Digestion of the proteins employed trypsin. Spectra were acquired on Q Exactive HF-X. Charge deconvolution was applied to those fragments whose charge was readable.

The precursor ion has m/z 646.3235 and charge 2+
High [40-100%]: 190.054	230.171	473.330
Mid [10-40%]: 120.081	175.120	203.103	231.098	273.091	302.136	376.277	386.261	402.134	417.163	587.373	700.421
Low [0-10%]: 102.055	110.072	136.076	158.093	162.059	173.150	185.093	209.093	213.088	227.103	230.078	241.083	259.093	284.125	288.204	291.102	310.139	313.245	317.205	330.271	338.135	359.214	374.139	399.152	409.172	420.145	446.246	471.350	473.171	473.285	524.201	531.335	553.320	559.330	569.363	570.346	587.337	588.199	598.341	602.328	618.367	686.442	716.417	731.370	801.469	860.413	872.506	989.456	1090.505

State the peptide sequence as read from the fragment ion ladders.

The precursor has m/z 646.3235 and charge 2+, which gives a neutral mass of 1290.632 Da.

Here is the y series, read from the C-terminus and starting from water plus a proton (19.018):
y1 376.277: +357.259 = K(+229.16)
y2 473.330: +97.053 = P
y3 587.373: +114.043 = N
y4 686.442: +99.069 = V
y5 801.469: +115.027 = D
y6 872.506: +71.037 = A
Mass difference, last y ion to MH+: 419.13 = residues left unassigned

Reading from the N-terminal end, the b series starts at a proton (1.007):
b1 190.054: +189.047 = M(+15.99) with the terminal +42.01
b2 291.102: +101.048 = T
b3 420.145: +129.043 = E

Answer: the peptide is [+42.0106]-M[+15.9949]TEADVNPK[+229.1629], with calculated mass 1290.633 Da.

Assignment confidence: confident
Peak identities: 102.055: E immonium, 162.059: a1, 190.054: b1, 203.103: internal TE-CO, 213.088: internal TE-H2O, 227.103: b2-CH4SO, 230.171: whole tag, 231.098: internal TE, 273.091: b2-H2O, 284.125: internal TEA-H2O, 291.102: b2, 302.136: internal TEA, 376.277: y1, 402.134: b3-H2O, 417.163: internal TEAD, 420.145: b3, 473.171: b4-H2O, 473.330: y2, 569.363: y3-H2O, 570.346: y3-NH3, 587.373: y3, 588.199: b5-H2O, 686.442: y4, 801.469: y5, 872.506: y6